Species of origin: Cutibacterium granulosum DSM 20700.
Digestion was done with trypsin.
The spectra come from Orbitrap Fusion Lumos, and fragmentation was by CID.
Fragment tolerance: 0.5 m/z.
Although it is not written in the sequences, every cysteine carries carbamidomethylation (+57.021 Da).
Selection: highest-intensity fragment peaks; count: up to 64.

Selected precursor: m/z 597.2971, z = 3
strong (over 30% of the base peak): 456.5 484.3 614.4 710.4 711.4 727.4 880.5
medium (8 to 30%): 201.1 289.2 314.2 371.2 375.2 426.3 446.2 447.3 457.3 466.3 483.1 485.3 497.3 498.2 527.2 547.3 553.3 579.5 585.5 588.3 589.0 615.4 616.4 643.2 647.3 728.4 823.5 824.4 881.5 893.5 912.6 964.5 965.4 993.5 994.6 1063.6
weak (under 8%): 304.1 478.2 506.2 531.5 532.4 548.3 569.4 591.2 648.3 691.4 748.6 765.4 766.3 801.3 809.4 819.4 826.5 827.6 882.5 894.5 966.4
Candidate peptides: {"[Gln->pyro-Glu]-QAWHSTAQAVLSTHNR": "99%"}
Modifications: cyclisation to pyroglutamate on the N-terminus
Formula: C77H116N26O24
Calculated mass: 1788.8656 Da
Error: +2.2 ppm
Share of listed intensity explained: 45%
Bond coverage: 9 of 15
Precursor neutral mass: 1788.869 Da
Order taken from the database: Q1-H4, S5-A7, N15-R16
Annotation: 289.2 -> y2+, 426.3 -> y3+, 527.2 -> y4+, 614.4 -> y5+, 727.4 -> y6+, 826.5 -> y7+, 643.2 -> y12++, 506.2 -> b4+, 765.4 -> b7+, 893.5 -> b8+, 964.5 -> b9+, 483.1 -> b9++, 1063.6 -> b10+, 532.4 -> b10++, 589.0 -> b11++, 710.4 -> y6-NH3+, 880.5 -> y8-NH3+, 615.4 -> y5+ isotope, 728.4 -> y6+ isotope, 894.5 -> b8+ isotope, 965.4 -> b9+ isotope